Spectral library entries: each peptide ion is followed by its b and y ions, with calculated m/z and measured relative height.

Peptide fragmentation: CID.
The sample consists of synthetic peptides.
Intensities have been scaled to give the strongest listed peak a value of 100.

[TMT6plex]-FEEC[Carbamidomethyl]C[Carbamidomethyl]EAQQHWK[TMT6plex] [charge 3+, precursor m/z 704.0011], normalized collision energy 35
1411.582(11) = b9
1283.523(13) = b8
1155.465(17) = b7
1084.428(23) = b6
1026.568(2) = y6
955.385(10) = b5
867.382(13) = y11^2+
827.473(11) = y4
802.861(23) = y10^2+
795.354(19) = b4
774.824(33) = b10^2+
738.340(7) = y9^2+
699.414(4) = y3
658.324(4) = y8^2+
635.324(14) = b3
562.355(100) = y2
513.788(20) = y6^2+
506.281(11) = b2
478.269(4) = y5^2+
414.240(2) = y4^2+
377.239(15) = b1
376.276(53) = y1
350.211(13) = y3^2+

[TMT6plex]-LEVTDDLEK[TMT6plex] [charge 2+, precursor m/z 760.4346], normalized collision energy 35
1177.615(27) = y8
1144.594(30) = b8
1048.572(34) = y7
1015.551(12) = b7
949.504(40) = y6
902.467(96) = b6
848.456(17) = y5
787.440(71) = b5
733.429(73) = y4
672.413(14) = b4
618.402(100) = y3
589.311(1) = y8^2+
571.365(29) = b3
505.318(14) = y2
472.297(54) = b2
376.276(38) = y1
343.254(21) = b1

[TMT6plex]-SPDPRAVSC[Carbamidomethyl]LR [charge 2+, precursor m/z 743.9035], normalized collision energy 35
1312.688(1) = b10
958.525(82) = y8
705.371(4) = y6
634.334(1) = y5
600.306(2) = b9^2+
585.806(2) = y10^2+
535.266(1) = y4
529.282(100) = b3
479.766(69) = y8^2+
431.240(1) = y7^2+
317.202(4) = b1

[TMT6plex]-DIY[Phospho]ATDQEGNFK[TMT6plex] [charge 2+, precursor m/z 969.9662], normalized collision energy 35
1594.735(11) = y11
1563.657(12) = b11
1481.651(10) = y10
1416.588(9) = b10
1302.545(7) = b9
1245.524(23) = b8
1238.621(14) = y9
1167.584(14) = y8
1116.481(10) = b7
1066.537(14) = y7
988.423(81) = b6
951.510(100) = y6
873.396(10) = b5
823.451(15) = y5
797.871(1) = y11^2+
772.348(12) = b4
741.329(2) = y10^2+
701.311(15) = b3
694.409(35) = y4
637.387(6) = y3
619.814(3) = y9^2+
584.296(2) = y8^2+
523.344(13) = y2
458.281(9) = b2
376.276(21) = y1
345.197(17) = b1

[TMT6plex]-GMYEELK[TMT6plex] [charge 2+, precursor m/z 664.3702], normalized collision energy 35
1041.549(22) = y6
952.465(44) = b6
910.508(61) = y5
839.381(100) = b5
747.445(40) = y4
710.338(63) = b4
618.402(58) = y3
581.295(28) = b3
489.360(80) = y2
418.232(35) = b2
376.276(48) = y1
287.192(22) = b1

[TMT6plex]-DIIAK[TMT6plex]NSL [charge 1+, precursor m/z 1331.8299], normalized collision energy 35
1200.735(42) = b7
1113.703(83) = b6
999.660(77) = b5
987.640(100) = y7
874.556(22) = y6
761.472(35) = y5
690.435(21) = y4
642.402(15) = b4
571.365(16) = b3
458.281(9) = b2

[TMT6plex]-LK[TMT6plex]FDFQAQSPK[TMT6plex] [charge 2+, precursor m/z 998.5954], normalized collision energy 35
1653.937(4) = y10
1620.915(2) = b10
1523.862(36) = b9
1436.830(33) = b8
1308.772(17) = b7
1296.679(14) = y9
1237.734(17) = b6
1149.610(11) = y8
1109.676(8) = b5
1034.583(68) = y7
962.608(100) = b4
887.515(7) = y6
847.581(10) = b3
827.472(19) = y10^2+
810.961(2) = b10^2+
762.435(4) = b9^2+
759.456(15) = y5
718.919(8) = b8^2+
700.512(20) = b2
688.419(9) = y4
654.889(2) = b7^2+
619.371(3) = b6^2+
560.361(23) = y3
473.328(64) = y2
376.276(15) = y1
343.254(2) = b1